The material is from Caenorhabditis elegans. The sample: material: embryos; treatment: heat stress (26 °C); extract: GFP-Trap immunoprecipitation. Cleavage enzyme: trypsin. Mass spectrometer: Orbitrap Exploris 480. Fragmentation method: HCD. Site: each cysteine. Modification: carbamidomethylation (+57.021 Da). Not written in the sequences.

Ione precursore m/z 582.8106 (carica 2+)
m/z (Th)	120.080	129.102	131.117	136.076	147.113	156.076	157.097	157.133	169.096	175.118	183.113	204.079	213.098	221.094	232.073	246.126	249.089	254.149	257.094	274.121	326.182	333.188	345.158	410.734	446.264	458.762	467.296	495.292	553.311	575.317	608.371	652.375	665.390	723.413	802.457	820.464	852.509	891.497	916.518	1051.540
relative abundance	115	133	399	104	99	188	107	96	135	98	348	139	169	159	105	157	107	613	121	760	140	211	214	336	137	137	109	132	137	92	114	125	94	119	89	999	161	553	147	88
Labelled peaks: 156.076 y1 +H, 213.098 y2 +G, 326.182 y3 +L, 553.311 y5 +NL, 652.375 y6 +V, 723.413 y7 +A, 820.464 y8 +P, 410.734 y8++, 891.497 y9 +A, 1051.540 y10 +C, 274.121 b2 +IC, 345.158 b3 +A, 246.126 a2, 169.096 internal-AP, 204.079 internal-CA-CO, 232.073 internal-CA, 495.292 internal-PAVNL, 608.371 internal-PAVNLL
Peptide call: ICAPAVNLLGH 99%
PTMs: only the fixed ones | Elemental formula: C51H85N15O14S | Matched intensity: 56% | Bonds covered: 9 of 10 | Source protein: T-complex protein 1 subunit theta (cct-8, Q9N358) | Taxon: Caenorhabditis elegans | Termini: one end was not made by the enzyme | Order not shown by the fragments: N7-L8